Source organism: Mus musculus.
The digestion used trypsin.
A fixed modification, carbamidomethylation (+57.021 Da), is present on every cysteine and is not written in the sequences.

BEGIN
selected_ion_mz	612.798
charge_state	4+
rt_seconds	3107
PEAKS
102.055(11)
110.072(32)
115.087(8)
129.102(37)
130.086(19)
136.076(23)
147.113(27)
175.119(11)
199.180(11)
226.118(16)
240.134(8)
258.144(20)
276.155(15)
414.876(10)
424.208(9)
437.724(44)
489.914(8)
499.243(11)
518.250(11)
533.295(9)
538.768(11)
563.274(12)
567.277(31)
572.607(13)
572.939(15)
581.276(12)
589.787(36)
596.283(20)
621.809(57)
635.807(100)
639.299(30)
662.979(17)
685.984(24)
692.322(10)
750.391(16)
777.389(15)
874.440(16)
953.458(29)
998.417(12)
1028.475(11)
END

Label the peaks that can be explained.
102.055 = imm E, 110.072 = imm H, 129.102 = y1-H2O, 130.086 = y1-NH3, 136.076 = imm Y, 147.113 = y1, 226.118 = internal-PQ, 258.144 = y2-H2O, 276.155 = y2, 424.208 = b11(3+), 499.243 = b13(3+), 518.250 = b14(3+), 533.295 = y5, 538.768 = b9(2+), 567.277 = b10(2+), 572.607 = b15(3+), 572.939 = b15(3+) M+1, 581.276 = y11-NH3(2+), 589.787 = y11(2+), 596.283 = b16(3+), 635.807 = b11(2+), 639.299 = b17(3+), 662.979 = b18(3+), 953.458 = y9, 1028.475 = b19-H2O(2+)

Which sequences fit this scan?
RRPPYGGYEGHPQGYAEASVEK (confidence 99%)